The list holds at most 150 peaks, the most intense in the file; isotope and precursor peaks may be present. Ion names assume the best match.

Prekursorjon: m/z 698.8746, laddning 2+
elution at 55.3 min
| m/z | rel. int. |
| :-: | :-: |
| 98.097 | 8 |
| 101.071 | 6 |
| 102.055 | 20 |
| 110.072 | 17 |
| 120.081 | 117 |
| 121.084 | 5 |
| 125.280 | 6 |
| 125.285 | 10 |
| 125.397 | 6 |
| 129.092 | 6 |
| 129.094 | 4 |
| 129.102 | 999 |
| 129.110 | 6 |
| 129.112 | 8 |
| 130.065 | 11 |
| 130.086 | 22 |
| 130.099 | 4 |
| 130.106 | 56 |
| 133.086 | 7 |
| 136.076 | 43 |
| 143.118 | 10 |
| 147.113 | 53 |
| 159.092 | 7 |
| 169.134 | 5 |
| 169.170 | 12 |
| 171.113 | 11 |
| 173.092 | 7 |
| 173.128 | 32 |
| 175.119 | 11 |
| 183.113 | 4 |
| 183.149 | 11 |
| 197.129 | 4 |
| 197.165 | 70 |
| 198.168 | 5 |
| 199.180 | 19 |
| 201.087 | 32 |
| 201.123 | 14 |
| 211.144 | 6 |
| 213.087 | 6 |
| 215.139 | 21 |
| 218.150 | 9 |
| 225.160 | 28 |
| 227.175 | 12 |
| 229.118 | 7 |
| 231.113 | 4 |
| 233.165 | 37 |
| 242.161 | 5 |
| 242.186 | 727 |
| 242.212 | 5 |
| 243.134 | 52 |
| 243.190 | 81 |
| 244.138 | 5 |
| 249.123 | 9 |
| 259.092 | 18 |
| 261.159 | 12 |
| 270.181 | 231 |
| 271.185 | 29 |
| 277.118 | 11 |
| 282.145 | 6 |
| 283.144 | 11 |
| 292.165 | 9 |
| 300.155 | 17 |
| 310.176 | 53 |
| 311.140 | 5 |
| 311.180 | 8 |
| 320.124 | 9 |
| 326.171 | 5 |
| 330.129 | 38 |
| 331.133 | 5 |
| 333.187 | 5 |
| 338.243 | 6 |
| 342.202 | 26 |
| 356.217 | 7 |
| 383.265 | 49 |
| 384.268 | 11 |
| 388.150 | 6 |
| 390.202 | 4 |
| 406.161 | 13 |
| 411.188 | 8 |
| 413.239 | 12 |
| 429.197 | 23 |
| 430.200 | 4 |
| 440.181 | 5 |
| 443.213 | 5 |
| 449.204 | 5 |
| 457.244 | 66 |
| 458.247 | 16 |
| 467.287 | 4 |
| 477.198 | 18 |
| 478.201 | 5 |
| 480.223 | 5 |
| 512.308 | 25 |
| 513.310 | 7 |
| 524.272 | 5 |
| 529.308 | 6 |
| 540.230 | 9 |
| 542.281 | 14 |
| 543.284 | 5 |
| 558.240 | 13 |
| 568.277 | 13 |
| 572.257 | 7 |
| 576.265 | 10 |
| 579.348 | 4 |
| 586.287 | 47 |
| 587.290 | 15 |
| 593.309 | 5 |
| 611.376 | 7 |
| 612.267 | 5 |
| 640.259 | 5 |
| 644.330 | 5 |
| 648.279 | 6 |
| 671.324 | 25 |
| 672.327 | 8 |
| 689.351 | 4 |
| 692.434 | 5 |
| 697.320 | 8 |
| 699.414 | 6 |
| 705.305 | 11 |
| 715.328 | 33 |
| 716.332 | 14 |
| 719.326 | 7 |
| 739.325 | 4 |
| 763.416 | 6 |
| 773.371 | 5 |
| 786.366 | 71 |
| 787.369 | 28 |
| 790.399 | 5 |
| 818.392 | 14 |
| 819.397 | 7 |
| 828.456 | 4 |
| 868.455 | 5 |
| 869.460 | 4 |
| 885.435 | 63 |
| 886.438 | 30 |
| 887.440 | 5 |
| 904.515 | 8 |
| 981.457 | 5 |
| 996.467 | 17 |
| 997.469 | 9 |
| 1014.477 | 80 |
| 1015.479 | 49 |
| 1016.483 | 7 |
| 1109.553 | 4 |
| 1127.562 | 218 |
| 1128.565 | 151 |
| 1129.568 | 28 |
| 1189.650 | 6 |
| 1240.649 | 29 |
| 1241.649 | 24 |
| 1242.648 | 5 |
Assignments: 147.113 y1; 310.176 y2; 457.244 y3; 586.287 y4; 715.328 y5; 786.366 y6; 885.435 y7; 1014.477 y8; 1127.562 y9; 1240.649 y10; 270.181 b2; 383.265 b3; 512.308 b4; 611.376 b5; 130.086 y1-17; 292.165 y2-18; 568.277 y4-18; 996.467 y8-18; 1109.553 y9-18; 129.102 a1; 242.186 a2; 143.118 internal VA-28; 171.113 internal VA; 173.092 internal AE-28; 199.180 internal IL-28; 201.087 internal AE; 201.123 internal EV-28; 215.139 internal LE-28; 227.175 internal IL; 229.118 internal EV; 243.134 internal LE; 249.123 internal EF-28; 259.092 internal EE; 277.118 internal EF; 282.145 internal EVA-18; 283.144 internal FY-28; 300.155 internal EVA; 311.140 internal FY; 330.129 internal AEE; 342.202 internal LEV; 356.217 internal ILE; 388.150 internal EEF-18; 406.161 internal EEF; 413.239 internal LEVA; 429.197 internal EVAE; 440.181 internal EFY; 477.198 internal AEEF; 102.055 Imm-E; 120.081 Imm-F; 136.076 Imm-Y; 121.084 Imm-F isotope; 243.190 a2 isotope; 244.138 internal LE isotope; 271.185 b2 isotope; 311.180 y2 isotope; 331.133 internal AEE isotope; 384.268 b3 isotope; 430.200 internal EVAE isotope; 458.247 y3 isotope; 478.201 internal AEEF isotope; 513.310 b4 isotope; 587.290 y4 isotope; 716.332 y5 isotope; 787.369 y6 isotope; 886.438 y7 isotope; 887.440 y7 2nd isotope; 997.469 y8-18 isotope; 1015.479 y8 isotope; 1016.483 y8 2nd isotope; 1128.565 y9 isotope; 1129.568 y9 2nd isotope; 1241.649 y10 isotope; 1242.648 y10 2nd isotope
Putative peptide: (+57.02)-VILEVAEEFYK
Chance of being right: 85%
Next best: anything else (prob. 15%)
Modified residues: carbamidomethylation on the N-terminus
Calculated monoisotopic mass: 1395.7286 Da
Precursor error: +4.3 ppm
Share of listed intensity explained: 84%
Protein match: Pyruvate flavodoxin/ferredoxin oxidoreductase domain protein (Cthe_2392, A3DI15)
Observed mass: 1395.735 Da
Order not shown by the fragments: none

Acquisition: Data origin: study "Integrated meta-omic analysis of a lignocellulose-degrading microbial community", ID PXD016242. Recorded for this sample: organism: SEM1b microbial consortium (Ruminiclostridium thermocellum, Coprothermobacter proteolyticus, Methanothermobacter thermautotrophicus and others); material: cells from culture; medium: spruce cellulose medium; time: 23 h. Protease for the digest: trypsin. These are HCD spectra acquired on Q Exactive.